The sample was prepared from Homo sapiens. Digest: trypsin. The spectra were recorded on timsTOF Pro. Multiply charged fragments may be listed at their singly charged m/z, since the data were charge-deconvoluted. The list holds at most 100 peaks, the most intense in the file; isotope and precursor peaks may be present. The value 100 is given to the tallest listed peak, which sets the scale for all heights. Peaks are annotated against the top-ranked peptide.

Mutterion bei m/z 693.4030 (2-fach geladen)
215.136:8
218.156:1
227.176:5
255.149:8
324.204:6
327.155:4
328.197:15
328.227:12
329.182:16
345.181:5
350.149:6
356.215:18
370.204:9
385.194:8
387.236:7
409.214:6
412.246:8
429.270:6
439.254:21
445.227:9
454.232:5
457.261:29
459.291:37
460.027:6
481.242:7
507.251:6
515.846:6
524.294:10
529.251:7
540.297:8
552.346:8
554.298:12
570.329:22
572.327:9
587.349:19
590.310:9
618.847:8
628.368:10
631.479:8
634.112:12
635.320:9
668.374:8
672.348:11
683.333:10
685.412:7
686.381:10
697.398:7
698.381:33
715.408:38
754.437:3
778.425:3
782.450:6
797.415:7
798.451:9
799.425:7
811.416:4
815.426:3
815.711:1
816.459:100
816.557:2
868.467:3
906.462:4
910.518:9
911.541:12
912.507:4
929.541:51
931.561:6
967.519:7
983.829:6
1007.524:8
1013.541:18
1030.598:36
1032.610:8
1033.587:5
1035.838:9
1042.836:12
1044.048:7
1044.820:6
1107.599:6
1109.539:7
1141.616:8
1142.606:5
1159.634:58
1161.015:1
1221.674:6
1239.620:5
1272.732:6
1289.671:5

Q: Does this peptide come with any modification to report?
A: The answer is no.

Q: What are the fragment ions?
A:
459.291 → y4
587.349 → y5
715.408 → y6
816.459 → y7
929.541 → y8
1030.598 → y9
1159.634 → y10
1272.732 → y11
227.176 → b2
356.215 → b3
457.261 → b4
328.197 → y3-H2O
329.182 → y3-NH3
570.329 → y5-NH3
698.381 → y6-NH3
798.451 → y7-H2O
799.425 → y7-NH3
911.541 → y8-H2O
912.507 → y8-NH3
1141.616 → y10-H2O
439.254 → b4-H2O
552.346 → b5-H2O
1221.674 → b11-H2O
328.227 → a3
429.270 → a4
445.227 → int ETLT

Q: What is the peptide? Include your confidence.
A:
1) IIETLTQQLQAK - 0.99

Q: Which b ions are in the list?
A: b2, b3 and b4.